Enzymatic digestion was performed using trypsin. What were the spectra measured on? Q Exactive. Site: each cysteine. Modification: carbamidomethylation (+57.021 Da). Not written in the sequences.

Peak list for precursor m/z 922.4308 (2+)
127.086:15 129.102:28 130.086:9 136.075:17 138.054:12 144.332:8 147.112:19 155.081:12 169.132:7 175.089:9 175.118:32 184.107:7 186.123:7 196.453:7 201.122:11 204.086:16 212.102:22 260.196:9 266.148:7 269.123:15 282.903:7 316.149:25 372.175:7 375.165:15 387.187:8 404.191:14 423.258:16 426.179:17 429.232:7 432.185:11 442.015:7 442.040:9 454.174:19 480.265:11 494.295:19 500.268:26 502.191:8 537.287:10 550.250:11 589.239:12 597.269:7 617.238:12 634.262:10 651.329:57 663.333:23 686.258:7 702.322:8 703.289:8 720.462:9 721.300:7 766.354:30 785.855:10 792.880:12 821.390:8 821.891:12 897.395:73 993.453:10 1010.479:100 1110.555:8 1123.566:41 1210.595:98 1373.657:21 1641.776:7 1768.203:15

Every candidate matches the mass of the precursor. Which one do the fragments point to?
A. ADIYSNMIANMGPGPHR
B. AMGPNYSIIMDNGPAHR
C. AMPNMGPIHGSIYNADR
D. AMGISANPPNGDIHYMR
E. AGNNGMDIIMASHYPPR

B, i.e. AMGPNYSIIMDNGPAHR. How many b and y ions match? 2 for A, 15 for B, 3 for C, 5 for D and 1 for E.

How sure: confident
Assigned peaks:
* 127.09 = GP-CO internal
* 136.08 = imm Y
* 155.08 = GP internal
* 175.09 = a(2)
* 175.12 = y(1)
* 184.11 = PN-CO internal
* 201.12 = SI internal
* 212.10 = PN internal
* 269.12 = GPN internal
* 375.17 = PNY internal
* 432.19 = GPNY internal
* 454.17 = b(5)-NH3
* 480.27 = y(4)
* 537.29 = y(5)
* 617.24 = b(6)-NH3
* 634.26 = b(6)
* 651.33 = y(6)
* 703.29 = b(7)-H2O
* 721.30 = b(7)
* 766.35 = y(7)
* 792.88 = y(14)^2+
* 821.39 = y(15)^2+
* 821.89 = y(15)^2+ isotope
* 897.40 = y(8)
* 993.45 = y(9)-NH3
* 1010.48 = y(9)
* 1123.57 = y(10)
* 1210.60 = y(11)
* 1373.66 = y(12)
* 1641.78 = y(15)